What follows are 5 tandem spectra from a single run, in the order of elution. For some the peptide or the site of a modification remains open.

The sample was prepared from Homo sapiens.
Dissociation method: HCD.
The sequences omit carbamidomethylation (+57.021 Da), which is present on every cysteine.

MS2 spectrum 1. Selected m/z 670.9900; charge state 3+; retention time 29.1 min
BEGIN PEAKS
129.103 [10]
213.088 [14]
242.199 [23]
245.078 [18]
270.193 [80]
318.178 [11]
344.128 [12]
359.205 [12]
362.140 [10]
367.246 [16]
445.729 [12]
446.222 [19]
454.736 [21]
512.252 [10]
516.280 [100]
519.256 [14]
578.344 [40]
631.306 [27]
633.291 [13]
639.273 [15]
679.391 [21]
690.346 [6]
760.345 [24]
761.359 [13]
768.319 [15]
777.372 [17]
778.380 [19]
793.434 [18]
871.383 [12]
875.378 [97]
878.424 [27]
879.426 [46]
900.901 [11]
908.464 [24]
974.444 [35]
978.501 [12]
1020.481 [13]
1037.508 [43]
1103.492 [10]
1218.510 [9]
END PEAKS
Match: RLPPNTNDEVDEDPTGNK - 90%
Backbone bonds with an ion: 12 of 17
Interpreted peaks: y1-H2O+ 129.103, DP internal 213.088, a2+ 242.199, DE internal 245.078, b2+ 270.193, y3+ 318.178, b3+ 367.246, b8-H2O++ 445.729, b8-NH3++ 446.222, b8++ 454.736, y5+ 516.280, b9++ 519.256, b5+ 578.344, y6+ 631.306, PPNTND internal 639.273, b6+ 679.391, y7+ 760.345, b7+ 793.434, y16++ 871.383, y8+ 875.378, b8+ 908.464, y9+ 974.444, b9-NH3+ 1020.481, b9+ 1037.508, y10+ 1103.492, y11+ 1218.510

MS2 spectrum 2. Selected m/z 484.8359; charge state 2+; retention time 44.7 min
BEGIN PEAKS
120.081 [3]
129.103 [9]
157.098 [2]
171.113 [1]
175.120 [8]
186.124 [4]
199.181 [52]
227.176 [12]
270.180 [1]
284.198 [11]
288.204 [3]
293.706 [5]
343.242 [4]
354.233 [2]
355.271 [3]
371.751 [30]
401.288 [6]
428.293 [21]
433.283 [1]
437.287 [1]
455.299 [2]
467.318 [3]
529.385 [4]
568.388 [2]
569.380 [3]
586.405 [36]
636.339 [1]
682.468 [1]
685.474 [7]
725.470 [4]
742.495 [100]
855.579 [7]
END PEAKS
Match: LIGVGKLLR - 99%
Backbone bonds with an ion: 8 of 8
Interpreted peaks: GV-CO internal 129.103, GV internal 157.098, IG internal 171.113, y1+ 175.120, GK internal 186.124, a2+ 199.181, b2+ 227.176, IGV internal 270.180, b3+ 284.198, y2+ 288.204, y5++ 293.706, y6++ 343.242, KLL internal 355.271, y7++ 371.751, y3+ 401.288, y8++ 428.293, y4+ 529.385, b6+ 568.388, y5-NH3+ 569.380, y5+ 586.405, y6+ 685.474, y7-NH3+ 725.470, y7+ 742.495, y8+ 855.579

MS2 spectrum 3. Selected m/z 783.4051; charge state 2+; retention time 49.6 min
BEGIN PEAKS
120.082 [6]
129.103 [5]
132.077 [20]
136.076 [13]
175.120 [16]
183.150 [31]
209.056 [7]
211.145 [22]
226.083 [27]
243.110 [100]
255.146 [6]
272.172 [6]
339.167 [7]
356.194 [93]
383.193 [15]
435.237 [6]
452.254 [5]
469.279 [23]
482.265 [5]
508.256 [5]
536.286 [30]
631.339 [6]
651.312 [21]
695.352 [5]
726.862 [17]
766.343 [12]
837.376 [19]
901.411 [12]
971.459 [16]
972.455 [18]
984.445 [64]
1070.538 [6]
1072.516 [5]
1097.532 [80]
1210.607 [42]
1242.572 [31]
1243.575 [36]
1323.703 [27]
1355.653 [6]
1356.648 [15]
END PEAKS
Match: NQLIIFADDTYPR - 99%
Backbone bonds with an ion: 11 of 12
Interpreted peaks: F immonium 120.082, Y immonium 136.076, y1+ 175.120, b2-NH3+ 226.083, b2+ 243.110, y2-NH3+ 255.146, y2+ 272.172, b3-NH3+ 339.167, b3+ 356.194, y3+ 435.237, b4-NH3+ 452.254, b4+ 469.279, y4+ 536.286, y5+ 651.312, y6+ 766.343, y7+ 837.376, y8+ 984.445, y9+ 1097.532, y10+ 1210.607, y11+ 1323.703

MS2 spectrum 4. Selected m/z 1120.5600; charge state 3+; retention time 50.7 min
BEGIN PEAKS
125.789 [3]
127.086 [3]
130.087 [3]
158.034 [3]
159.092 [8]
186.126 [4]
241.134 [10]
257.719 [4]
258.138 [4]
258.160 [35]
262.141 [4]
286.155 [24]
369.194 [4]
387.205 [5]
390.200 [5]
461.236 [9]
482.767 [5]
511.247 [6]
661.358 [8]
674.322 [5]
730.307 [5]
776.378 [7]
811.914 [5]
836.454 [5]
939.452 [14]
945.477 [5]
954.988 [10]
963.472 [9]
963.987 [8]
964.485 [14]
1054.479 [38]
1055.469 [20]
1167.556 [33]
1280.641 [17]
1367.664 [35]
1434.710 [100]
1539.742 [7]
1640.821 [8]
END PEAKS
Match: QLIIFADDTYPRWVTTASLLDYDTVAGADK with an M+1 precursor - 45%; or Q(+0.98)LIIFADDTYPRWVTTASLLDYDTVAGADK - 45%
Interpreted peaks (top candidate): y1-NH3+ 130.087, W immonium 159.092, WV-CO internal 258.160, y2+ 262.141, WV internal 286.155, WVT-H2O internal 369.194, WVT internal 387.205, y4+ 390.200, y5+ 461.236, y7+ 661.358, y8+ 776.378, y16-H2O++ 811.914, y9+ 939.452, y18++ 963.472, y10+ 1054.479, y11+ 1167.556, y12+ 1280.641, y13+ 1367.664, y15+ 1539.742, y16+ 1640.821

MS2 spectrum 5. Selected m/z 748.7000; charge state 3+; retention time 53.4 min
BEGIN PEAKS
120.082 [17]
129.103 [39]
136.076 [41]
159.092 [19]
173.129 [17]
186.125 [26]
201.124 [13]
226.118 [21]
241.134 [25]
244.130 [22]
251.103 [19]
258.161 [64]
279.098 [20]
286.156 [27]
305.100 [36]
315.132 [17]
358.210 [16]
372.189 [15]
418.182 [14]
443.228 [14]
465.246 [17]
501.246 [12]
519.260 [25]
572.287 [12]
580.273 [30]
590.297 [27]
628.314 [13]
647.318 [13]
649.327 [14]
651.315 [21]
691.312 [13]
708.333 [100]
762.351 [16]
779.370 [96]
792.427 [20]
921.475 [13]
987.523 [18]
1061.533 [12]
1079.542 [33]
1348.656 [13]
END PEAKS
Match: WVTTASLLDYDTVAGADKFGN - 90%
Backbone bonds with an ion: 7 of 20
Interpreted peaks: F immonium 120.082, Y immonium 136.076, W immonium 159.092, VT-CO internal 173.129, VT internal 201.124, DK internal 244.130, DY-CO internal 251.103, a2+ 258.161, DY internal 279.098, b2+ 286.156, AGAD internal 315.132, GADK internal 372.189, y4+ 465.246, y5+ 580.273, b6-H2O+ 628.314, y6+ 651.315, y7-NH3+ 691.312, y7+ 708.333, y8-NH3+ 762.351, y8+ 779.370, b9+ 987.523, b12-H2O+ 1348.656